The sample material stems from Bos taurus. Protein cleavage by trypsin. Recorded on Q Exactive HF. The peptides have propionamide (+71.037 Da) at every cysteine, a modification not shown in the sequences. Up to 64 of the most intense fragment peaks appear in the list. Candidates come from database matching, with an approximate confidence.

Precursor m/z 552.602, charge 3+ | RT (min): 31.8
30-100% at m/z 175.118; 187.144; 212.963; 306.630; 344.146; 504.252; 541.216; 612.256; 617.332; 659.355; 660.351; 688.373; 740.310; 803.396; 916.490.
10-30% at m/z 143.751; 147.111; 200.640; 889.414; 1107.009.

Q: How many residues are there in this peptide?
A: A total of 15 residues.

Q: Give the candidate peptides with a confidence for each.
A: HGTCAAQLDALNSQR
Est. probability: 0.99

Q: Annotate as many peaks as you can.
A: y1 = 175.12; b6++ = 306.63; y4 = 504.25; b5 = 541.22; b6 = 612.26; y5 = 617.33; y6 = 688.37; b7 = 740.31; y7 = 803.40; y8 = 916.49

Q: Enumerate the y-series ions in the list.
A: y1, y4, y5, y6, y7 and y8.

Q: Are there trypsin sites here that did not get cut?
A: Count: 0.